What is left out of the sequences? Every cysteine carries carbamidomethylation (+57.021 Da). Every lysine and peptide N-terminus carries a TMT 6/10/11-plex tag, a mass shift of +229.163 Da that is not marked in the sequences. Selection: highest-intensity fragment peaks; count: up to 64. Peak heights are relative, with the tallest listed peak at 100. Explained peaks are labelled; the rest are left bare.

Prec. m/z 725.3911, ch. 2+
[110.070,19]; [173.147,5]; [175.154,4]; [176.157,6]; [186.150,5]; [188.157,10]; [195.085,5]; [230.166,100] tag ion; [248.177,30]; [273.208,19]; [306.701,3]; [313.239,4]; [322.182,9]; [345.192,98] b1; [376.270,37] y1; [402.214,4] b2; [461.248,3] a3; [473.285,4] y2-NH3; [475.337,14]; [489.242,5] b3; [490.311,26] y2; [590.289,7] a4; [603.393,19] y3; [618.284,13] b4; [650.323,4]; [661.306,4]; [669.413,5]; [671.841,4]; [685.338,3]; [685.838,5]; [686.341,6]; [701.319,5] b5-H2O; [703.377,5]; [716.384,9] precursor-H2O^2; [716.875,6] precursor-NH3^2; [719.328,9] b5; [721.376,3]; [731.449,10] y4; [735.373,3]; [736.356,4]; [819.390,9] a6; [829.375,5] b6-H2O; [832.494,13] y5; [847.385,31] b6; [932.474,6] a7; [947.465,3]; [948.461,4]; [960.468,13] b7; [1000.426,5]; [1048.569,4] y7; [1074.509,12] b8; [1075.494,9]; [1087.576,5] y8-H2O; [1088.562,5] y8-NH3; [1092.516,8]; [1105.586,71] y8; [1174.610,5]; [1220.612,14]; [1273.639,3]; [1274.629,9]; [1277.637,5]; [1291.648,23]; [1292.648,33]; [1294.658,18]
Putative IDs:
1) N[Deamidated]GSETQLNK [99%]
Monoisotopic mass: 1448.7877 Da
Explained intensity: 62%
Cleavages seen: 8 of 8
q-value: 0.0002
Species: Mus musculus

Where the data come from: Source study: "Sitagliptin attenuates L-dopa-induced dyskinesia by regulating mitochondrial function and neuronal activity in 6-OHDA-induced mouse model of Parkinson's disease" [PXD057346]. The sample analysed here came from Mus musculus. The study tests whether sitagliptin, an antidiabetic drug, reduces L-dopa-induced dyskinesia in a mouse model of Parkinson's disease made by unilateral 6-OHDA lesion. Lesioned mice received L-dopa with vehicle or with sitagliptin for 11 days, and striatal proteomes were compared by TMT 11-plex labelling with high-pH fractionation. Experimental condition: run type: fraction series; material: striatum; mixed conditions: vehicle + L-dopa and sitagliptin + L-dopa; fraction: fraction 01. The peptides result from digestion with trypsin. The instrument was Orbitrap Exploris 240, and the fragmentation method was HCD.